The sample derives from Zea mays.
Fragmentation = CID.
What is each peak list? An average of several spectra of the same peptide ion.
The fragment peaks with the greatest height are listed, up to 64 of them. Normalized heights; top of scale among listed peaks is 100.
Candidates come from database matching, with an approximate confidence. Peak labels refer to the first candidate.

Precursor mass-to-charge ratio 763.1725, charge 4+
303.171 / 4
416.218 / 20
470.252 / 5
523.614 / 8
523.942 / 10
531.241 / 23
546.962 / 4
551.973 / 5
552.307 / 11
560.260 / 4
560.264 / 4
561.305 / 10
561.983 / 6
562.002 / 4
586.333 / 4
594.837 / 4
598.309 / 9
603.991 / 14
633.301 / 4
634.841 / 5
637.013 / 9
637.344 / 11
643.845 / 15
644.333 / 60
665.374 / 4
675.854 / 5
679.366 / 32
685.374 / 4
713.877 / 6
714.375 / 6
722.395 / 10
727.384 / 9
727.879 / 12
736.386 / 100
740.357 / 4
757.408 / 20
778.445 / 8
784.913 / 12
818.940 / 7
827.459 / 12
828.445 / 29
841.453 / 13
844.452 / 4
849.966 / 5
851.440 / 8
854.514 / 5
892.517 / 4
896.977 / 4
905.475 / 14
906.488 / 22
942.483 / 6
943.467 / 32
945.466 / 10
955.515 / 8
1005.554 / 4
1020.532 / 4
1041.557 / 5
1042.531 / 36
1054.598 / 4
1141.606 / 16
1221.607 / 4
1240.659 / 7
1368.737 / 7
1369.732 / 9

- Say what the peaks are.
  - y4, 416.218
- y5 +N[Deamidated], 531.241
- y6 +I, 644.333
- y7 +I, 757.408
- y8 +A, 828.445
- y9 +D, 943.467
- y10 +V, 1042.531
- y11 +V, 1141.606
- y12 +V, 1240.659
- y13 +Q, 1368.737
- b7, 844.452
- b10 2+ +LLT, 586.333
- b11 2+ +D, 643.845
- b12 2+ +A, 679.366
- b13 2+ +N, 736.386
- b14 2+ +P, 784.913
- b14 3+, 523.614
- b15 2+ +I, 841.453
- b15 3+, 561.305
- b16 2+ +Q, 905.475
- b16 3+, 603.991
- b17 3+ +V, 637.013
- y13-H2O 2+, 675.854
- b11-H2O 2+, 634.841
- b13-H2O 2+, 727.384
- b13-NH3 2+, 727.879
- b16-NH3 2+, 896.977
- b14 3+ 13C, 523.942
- b17 3+ 13C, 637.344
- y13 13C, 1369.732

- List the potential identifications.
  HTLEIIHLLTDANPIQVVVDAIIN[Deamidated]SGPR (0.99)

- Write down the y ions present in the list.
  y4, y5, y6, y7, y8, y9, y10, y11, y12 and y13.

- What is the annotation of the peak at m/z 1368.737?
  The ion at m/z 1368.737 is y13, corresponding to the last 13 residues (QVVVDAIINSGPR), charge 1+.

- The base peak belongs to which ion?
  The ion b13 2+ accounts for m/z 736.386: the first 13 residues (HTLEIIHLLTDAN), charge 2+.